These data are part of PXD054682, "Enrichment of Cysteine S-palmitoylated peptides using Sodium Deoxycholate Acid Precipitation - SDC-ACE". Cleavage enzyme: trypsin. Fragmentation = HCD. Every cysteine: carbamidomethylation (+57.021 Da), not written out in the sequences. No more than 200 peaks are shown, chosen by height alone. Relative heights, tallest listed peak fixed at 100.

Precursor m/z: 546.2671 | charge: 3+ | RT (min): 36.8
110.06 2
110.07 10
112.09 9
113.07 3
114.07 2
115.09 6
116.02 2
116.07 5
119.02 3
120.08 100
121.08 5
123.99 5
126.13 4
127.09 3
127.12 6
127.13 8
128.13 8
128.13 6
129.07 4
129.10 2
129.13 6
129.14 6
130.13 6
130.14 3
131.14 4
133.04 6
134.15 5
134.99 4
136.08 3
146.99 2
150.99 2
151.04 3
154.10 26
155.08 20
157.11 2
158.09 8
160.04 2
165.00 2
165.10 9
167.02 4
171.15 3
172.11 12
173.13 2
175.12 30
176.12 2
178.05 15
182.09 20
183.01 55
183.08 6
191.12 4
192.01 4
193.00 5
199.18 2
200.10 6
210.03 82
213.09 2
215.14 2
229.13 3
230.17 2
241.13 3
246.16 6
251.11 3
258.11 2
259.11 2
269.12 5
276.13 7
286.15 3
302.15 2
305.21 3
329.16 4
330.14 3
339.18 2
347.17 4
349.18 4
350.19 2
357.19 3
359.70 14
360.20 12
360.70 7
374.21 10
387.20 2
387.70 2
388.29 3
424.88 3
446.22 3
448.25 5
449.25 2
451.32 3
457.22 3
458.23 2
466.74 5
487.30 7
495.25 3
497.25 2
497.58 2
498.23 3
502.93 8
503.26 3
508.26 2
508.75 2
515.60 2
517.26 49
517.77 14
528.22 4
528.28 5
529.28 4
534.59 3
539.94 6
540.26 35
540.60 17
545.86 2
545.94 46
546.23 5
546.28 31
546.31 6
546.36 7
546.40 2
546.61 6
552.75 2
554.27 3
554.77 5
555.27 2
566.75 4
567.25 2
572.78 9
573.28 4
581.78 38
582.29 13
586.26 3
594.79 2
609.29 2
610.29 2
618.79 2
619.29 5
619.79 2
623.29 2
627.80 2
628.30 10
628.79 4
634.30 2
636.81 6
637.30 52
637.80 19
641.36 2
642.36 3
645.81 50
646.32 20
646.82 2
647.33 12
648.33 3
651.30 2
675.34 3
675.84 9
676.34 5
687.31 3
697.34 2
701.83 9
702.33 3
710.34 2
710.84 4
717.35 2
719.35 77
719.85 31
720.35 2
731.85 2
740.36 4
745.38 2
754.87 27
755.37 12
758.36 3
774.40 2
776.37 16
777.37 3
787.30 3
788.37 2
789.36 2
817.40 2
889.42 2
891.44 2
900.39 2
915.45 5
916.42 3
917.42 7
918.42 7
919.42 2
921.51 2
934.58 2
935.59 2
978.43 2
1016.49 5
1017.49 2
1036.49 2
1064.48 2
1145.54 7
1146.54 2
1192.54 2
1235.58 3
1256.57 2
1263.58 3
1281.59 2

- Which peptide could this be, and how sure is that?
  QAFQETRECIQAR, 0.99

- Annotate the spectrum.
  112.09 immonium R-17
120.08 immonium F
121.08 immonium F M+1
133.04 immonium C(cam)
157.11 y1-18
158.09 y1-17
172.11 a2
175.12 y1
176.12 y1 M+1
182.09 b2-18
183.08 b2-17
200.10 b2
229.13 y2-17
246.16 y2
258.11 internal QE
276.13 internal FQ
329.16 b3-18
330.14 b3-17
347.17 b3
357.19 y3-17
374.21 y3
387.20 internal ETR
457.22 b4-18
466.74 y7^2+
487.30 y4
508.26 y8-18^2+
508.75 y8-17^2+
517.26 y8^2+
517.77 y8^2+ M+1
540.26 precursor-18^3+
540.60 precursor-18^3+ M+1
566.75 b9-18^2+
567.25 b9-18^2+ M+1
572.78 y9-18^2+
573.28 y9-18^2+ M+1
581.78 y9^2+
582.29 y9^2+ M+1
586.26 b5-18
623.29 b10-18^2+
636.81 y10-18^2+
637.30 y10-17^2+
637.80 y10-17^2+ M+1
645.81 y10^2+
646.32 y10^2+ M+1
646.82 y10^2+ M+2
647.33 y5
648.33 y5 M+1
687.31 b6-18
710.34 y11-18^2+
710.84 y11-17^2+
719.35 y11^2+
719.85 y11^2+ M+1
720.35 y11^2+ M+2
731.85 b12^2+
754.87 y12^2+
755.37 y12^2+ M+1
758.36 y6-18
776.37 y6
777.37 y6 M+1
915.45 y7-17
1016.49 y8-17
1017.49 y8-17 M+1
1145.54 y9-17
1146.54 y9-17 M+1
1263.58 b10
Probable co-eluting peptide: ERLELCDNRVSSR/3 at m/z 545.27, with b2 286.15, y3 349.18, y4 448.25, b4 528.28, b5 641.36, b7 916.42, y10 1235.58